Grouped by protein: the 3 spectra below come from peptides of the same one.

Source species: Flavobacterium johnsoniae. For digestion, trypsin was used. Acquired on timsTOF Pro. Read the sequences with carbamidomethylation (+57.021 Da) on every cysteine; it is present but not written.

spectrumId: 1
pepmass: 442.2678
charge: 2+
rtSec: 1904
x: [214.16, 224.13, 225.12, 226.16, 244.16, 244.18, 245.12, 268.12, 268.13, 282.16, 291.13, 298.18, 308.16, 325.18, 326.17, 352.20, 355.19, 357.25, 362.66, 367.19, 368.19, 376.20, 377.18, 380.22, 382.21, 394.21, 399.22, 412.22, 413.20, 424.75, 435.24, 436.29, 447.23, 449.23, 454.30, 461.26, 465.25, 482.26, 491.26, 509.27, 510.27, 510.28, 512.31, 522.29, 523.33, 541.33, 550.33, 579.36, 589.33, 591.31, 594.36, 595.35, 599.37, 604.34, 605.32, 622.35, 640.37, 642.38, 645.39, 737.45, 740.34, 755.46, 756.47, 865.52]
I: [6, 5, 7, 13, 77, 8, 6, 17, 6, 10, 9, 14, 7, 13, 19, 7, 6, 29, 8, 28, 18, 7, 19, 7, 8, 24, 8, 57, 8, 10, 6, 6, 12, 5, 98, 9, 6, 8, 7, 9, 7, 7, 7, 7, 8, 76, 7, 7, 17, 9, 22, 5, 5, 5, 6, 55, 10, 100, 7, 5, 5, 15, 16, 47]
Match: QLTSPLPK, 99%
Annotation: 214.16 -> a2; 225.12 -> b2-NH3; 226.16 -> y2-H2O; 244.16 -> y2; 298.18 -> internal-SPL; 325.18 -> b3-H2O; 326.17 -> b3-NH3; 357.25 -> y3; 399.22 -> internal-LTSP; 412.22 -> b4-H2O; 413.20 -> b4-NH3; 436.29 -> y4-H2O; 454.30 -> y4; 509.27 -> b5-H2O; 523.33 -> y5-H2O; 541.33 -> y5; 622.35 -> b6-H2O; 640.37 -> b6; 642.38 -> y6; 737.45 -> y7-H2O; 755.46 -> y7

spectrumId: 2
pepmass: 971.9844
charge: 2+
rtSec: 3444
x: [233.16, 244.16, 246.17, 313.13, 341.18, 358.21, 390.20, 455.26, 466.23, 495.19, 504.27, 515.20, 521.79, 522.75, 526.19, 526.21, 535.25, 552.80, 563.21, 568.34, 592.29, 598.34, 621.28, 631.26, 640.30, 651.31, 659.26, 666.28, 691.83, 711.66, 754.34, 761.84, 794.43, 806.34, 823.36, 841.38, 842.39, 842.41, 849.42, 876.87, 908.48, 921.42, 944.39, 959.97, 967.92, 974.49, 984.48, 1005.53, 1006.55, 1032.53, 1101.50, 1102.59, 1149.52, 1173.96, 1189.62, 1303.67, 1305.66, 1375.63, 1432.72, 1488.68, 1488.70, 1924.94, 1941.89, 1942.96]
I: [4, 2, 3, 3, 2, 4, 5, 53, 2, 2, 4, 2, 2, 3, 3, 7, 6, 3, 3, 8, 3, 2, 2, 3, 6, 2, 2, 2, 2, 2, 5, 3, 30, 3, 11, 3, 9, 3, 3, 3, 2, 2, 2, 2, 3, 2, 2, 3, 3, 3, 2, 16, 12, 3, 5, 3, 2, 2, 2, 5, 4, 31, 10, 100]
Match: IFSYENSPPNPEIPNPK, 99%
Annotation: 233.16 -> a2; 244.16 -> y2; 341.18 -> y3-NH3; 358.21 -> y3; 455.26 -> y4; 568.34 -> y5; 640.30 -> b5; 754.34 -> b6; 794.43 -> y7; 823.36 -> b7-H2O; 841.38 -> b7; 908.48 -> y8; 1005.53 -> y9; 1102.59 -> y10; 1149.52 -> b10; 1189.62 -> y11; 1303.67 -> y12; 1375.63 -> b12; 1432.72 -> y13; 1488.70 -> b13; 1942.96 -> precursor

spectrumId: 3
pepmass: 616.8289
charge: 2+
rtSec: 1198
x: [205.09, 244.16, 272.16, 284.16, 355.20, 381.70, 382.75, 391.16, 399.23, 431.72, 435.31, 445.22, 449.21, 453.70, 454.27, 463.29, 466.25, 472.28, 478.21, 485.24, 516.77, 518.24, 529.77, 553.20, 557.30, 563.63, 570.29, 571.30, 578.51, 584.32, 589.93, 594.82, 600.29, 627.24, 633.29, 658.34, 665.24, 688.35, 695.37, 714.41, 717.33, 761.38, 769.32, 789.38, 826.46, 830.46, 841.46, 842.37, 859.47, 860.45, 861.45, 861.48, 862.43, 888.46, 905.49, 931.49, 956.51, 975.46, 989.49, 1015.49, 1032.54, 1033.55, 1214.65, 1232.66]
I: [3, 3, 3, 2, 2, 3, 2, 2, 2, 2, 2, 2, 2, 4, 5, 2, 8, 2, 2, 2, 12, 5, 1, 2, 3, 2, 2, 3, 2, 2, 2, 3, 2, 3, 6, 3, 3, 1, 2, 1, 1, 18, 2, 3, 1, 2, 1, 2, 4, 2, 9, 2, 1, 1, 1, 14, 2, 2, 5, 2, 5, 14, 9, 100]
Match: TVTAVKEEMPK, 99%
Annotation: 244.16 -> y2; 272.16 -> internal-VTA; 284.16 -> b3-H2O; 355.20 -> b4-H2O; 454.27 -> b5-H2O; 466.25 -> y8 2+; 472.28 -> b5; 516.77 -> y9 2+; 557.30 -> y10-H2O 2+; 633.29 -> y5; 761.38 -> y6; 860.45 -> y7; 931.49 -> y8; 989.49 -> b9; 1015.49 -> y9-NH3; 1032.54 -> y9; 1232.66 -> precursor

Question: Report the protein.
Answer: Multicopper oxidase, type 3 (Fjoh_3078, A5FFC4).

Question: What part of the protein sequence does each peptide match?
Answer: TVTAVKEEMPK (81-91), QLTSPLPK (439-446), IFSYENSPPNPEIPNPK (668-684).

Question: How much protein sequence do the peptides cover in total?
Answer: 36/871 residues (4%).